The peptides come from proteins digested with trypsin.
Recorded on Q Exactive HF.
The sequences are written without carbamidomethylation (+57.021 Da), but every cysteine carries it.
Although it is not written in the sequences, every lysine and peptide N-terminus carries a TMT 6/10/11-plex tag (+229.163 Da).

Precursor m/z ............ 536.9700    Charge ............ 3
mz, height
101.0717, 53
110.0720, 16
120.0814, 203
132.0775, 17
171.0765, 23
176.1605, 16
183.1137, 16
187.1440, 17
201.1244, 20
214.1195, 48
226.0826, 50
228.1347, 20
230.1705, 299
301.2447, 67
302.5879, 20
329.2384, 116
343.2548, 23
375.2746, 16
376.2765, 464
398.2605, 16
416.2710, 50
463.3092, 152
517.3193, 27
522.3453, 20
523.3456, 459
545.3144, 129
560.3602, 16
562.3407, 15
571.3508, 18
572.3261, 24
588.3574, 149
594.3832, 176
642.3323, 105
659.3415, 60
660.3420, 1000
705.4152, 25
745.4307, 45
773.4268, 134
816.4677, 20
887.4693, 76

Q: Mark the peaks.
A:
660.3420: b4
376.2765: y1
523.3456: y2
230.1705: intact tag
120.0814: imm(F)
594.3832: y3
773.4268: b5
545.3144: b3
329.2384: b1
642.3323: b4-H2O
887.4693: b6
301.2447: a1
101.0717: imm(Q)
416.2710: b2
745.4307: a5
517.3193: a3
705.4152: y4-NH3
228.1347: int LN
398.2605: b2-H2O

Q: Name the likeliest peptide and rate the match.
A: VSEDLNQAFK, probability 0.90

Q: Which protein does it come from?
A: Cullin-5 (Cul5, Q9D5V5), residues 502 to 511.